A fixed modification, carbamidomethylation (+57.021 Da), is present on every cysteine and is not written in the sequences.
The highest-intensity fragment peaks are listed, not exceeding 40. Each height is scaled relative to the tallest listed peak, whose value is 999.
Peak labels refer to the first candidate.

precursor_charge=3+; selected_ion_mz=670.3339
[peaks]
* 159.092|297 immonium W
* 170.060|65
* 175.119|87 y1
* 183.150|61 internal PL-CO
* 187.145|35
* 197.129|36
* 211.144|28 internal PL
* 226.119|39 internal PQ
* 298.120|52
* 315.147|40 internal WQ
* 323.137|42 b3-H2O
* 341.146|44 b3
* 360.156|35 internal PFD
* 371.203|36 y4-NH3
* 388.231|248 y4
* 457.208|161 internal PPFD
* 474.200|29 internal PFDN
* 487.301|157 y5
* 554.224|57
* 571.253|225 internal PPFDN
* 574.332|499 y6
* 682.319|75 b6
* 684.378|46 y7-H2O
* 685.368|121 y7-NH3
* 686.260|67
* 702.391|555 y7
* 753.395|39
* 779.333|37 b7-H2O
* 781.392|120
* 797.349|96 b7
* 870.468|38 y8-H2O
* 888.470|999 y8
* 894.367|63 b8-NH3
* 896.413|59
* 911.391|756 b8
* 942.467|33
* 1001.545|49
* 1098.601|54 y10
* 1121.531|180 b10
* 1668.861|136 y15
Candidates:
1. DPQPPFDNPLWQSVGGVR: 99%
Elemental formula: C91H133N25O27
Monoisotopic mass: 2007.9803 Da
Mass error: -0.2 ppm
Explained intensity: 89%
Backbone bonds with an ion: 10 of 17
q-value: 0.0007
Species: Sordaria macrospora
Stretches of unproven order: D1-Q3, P4-F6, P9-L10, G15-V17

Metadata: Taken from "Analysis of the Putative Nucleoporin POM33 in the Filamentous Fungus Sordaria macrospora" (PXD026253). The sample analysed here came from Sordaria macrospora. Experimental condition: material: mycelium; medium: biomalt maize medium (BMM), liquid; time: 3 days growth; extract: anti-TagRFP-T pulldown, in-gel tryptic digest. Proteins were digested with trypsin. Acquired on Q Exactive HF. Charge deconvolution was applied to those fragments whose charge was readable.